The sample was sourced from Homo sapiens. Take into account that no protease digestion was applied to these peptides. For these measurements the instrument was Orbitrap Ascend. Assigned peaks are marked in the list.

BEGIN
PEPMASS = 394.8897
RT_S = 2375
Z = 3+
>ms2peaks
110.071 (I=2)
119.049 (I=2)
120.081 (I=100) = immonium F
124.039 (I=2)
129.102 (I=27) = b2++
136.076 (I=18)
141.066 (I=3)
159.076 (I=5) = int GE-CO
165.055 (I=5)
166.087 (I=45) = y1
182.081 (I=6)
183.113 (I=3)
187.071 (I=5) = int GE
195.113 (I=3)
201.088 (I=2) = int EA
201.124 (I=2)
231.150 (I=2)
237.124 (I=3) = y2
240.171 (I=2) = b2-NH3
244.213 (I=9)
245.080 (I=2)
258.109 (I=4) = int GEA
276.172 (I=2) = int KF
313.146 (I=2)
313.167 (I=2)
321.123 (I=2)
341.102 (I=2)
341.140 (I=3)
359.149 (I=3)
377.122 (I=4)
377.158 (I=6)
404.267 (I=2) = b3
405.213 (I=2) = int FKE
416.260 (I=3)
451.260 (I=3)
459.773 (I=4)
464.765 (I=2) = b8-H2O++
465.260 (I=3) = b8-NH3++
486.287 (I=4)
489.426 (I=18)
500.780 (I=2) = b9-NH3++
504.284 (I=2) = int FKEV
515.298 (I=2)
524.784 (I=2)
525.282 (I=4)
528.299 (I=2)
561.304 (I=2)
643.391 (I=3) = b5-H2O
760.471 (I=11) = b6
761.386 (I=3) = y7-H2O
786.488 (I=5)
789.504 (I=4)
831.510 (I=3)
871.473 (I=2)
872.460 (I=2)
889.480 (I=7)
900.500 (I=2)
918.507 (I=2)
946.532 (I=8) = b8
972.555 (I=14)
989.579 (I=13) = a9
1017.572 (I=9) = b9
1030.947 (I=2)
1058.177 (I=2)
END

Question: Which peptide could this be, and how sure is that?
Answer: KKFKEVGEAF
Assignment confidence: confident

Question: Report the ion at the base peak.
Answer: That peak, m/z 120.081, is immonium F: the immonium ion of phenylalanine.